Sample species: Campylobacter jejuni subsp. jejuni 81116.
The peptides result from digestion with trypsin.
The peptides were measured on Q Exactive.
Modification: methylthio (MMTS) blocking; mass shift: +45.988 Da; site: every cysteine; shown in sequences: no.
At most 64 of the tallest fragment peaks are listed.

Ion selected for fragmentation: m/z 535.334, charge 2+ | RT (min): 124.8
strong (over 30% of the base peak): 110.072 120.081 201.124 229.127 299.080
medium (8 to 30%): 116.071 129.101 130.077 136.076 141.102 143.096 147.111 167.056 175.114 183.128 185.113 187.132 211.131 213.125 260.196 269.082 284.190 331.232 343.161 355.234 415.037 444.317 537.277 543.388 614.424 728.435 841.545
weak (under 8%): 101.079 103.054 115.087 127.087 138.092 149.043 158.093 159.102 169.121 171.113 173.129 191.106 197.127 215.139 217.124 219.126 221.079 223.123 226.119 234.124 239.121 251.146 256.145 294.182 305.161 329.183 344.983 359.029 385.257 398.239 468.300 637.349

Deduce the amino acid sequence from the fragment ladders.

The 2+ precursor at m/z 535.334 corresponds to a neutral mass of 1068.653 Da.

Starting from water plus a proton (19.018), the y series reads from the C-terminus:
y1 147.111: +128.093 = K
y2 260.196: +113.085 = L/I
y3 331.232: +71.036 = A
y4 444.317: +113.085 = L/I
y5 543.388: +99.071 = V
y6 614.424: +71.036 = A
y8 841.545: +227.121 = a gap that fits A + R, or L/I + N, or Q + V (order open)
Beyond the last y ion, up to the whole peptide (MH+): 228.12 = a gap that fits D + L/I, or E + V (order open)

What the steps support is [gap 228.12][gap 227.121]AVLALK; they leave the rest open. L is written for L/I.

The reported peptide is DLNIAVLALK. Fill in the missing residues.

DL weighs 228.111, for the gap of 228.12.
NI weighs 227.127, for the gap of 227.121.
The whole peptide comes to 1068.654 Da, against 1068.653 measured.

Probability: 0.99
Fragment assignments:
y_1-H2O 129.101
y_1 147.111
a_2 201.124
y_2 260.196
y_3 331.232
b_3 343.161
internal-AVLA 355.234
internal-NIAV 398.239
y_4 444.317
y_5 543.388
y_6 614.424
y_8 841.545